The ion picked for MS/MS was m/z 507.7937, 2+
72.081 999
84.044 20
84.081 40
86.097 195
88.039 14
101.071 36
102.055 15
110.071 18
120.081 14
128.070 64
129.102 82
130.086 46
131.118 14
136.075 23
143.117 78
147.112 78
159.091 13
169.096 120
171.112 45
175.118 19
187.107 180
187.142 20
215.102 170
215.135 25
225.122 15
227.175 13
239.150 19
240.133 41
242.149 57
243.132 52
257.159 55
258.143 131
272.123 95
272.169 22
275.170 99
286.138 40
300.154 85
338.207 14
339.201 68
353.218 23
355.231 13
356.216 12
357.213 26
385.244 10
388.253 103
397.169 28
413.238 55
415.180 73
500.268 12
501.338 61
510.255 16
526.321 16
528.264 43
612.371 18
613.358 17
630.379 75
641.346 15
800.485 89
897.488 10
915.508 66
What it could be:
1) VDGLEILQK [0.99]
PTMs: none | Chemical formula: C45H79N11O15 | Monoisotopic mass: 1013.5757 Da | Cleavages seen: 8 of 8 | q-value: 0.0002 | From protein: Response regulator receiver protein (NITMOv2_2679, A0A0K2GDQ9) | Protein positions: 73-81 | Observed mass: 1013.573 Da | Order taken from the database: none
Fragment matches:
- imm V, 72.081
- imm E-H2O, 84.044
- imm K-NH3, 84.081
- imm L/I, 86.097
- imm D, 88.039
- imm Q, 101.071
- imm E, 102.055
- y1-H2O, 129.102
- y1-NH3, 130.086
- GL-CO internal, 143.117
- y1, 147.112
- GL internal, 171.112
- a2, 187.107
- b2, 215.102
- LE-H2O internal, 225.122
- IL internal, 227.175
- LQ internal, 242.149
- LE internal, 243.132
- y2-H2O, 257.159
- y2-NH3, 258.143
- b3, 272.123
- y2, 275.170
- DGL internal, 286.138
- GLE internal, 300.154
- LEI-H2O internal, 338.207
- ILQ internal, 355.231
- LEI internal, 356.216
- y3, 388.253
- GLEI internal, 413.238
- DGLE internal, 415.180
- y4, 501.338
- y5-H2O, 612.371
- y5-NH3, 613.358
- y5, 630.379
- y7, 800.485
- y8, 915.508

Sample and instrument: This sample is of Nitrospira moscoviensis origin. Sample details: run type: fraction series; strain: M-1; genome: NZ_CP011801.1; material: cells; medium: NOB mineral salts medium with nitrite; setting: membrane bioreactor, steady state; extract: soluble protein fraction, high pH reversed-phase fractionated; fraction: high pH fraction 3. Peptides were generated by digestion with trypsin. Spectra were acquired on Q Exactive.